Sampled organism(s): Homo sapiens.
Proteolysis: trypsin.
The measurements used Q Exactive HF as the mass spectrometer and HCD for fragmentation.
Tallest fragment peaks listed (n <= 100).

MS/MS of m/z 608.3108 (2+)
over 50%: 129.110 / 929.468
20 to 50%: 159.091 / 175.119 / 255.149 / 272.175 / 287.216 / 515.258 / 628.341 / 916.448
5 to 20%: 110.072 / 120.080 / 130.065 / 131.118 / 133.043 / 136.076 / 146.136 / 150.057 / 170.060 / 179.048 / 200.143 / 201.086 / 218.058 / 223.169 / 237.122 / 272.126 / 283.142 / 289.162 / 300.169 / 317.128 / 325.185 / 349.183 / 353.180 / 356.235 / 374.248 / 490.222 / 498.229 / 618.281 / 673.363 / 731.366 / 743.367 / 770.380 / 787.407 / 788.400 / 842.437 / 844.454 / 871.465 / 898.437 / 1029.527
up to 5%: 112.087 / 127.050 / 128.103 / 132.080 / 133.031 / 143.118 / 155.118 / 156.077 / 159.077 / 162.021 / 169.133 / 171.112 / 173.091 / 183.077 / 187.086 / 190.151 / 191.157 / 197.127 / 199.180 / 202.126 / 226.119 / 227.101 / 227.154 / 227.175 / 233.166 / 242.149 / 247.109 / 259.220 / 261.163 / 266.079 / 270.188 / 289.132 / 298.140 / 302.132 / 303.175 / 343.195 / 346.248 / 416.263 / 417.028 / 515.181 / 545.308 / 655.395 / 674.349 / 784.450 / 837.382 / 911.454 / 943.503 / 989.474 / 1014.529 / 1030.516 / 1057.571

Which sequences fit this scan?
* WLENGAEIQR - 0.99

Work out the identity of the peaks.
{"imm(R-17)": 112.087, "imm(W)": 159.091, "y1": 175.119, "a2": 272.175, "b2": 300.169, "y2": 303.175, "y3": 416.263, "y4": 545.308, "y6": 673.363, "y7-17": 770.380, "y7": 787.407, "y8-18": 898.437, "y8": 916.448, "y9": 1029.527}

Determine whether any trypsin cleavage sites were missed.
Missed cleavages: none.

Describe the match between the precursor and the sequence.
m/z calculated: 608.3095. Resulting error: +2.2 ppm.

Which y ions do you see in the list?
y1, y2, y3, y4, y6, y7, y8 and y9.

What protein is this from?
Aspartoacylase (ASPA, P45381), residues 34 to 43.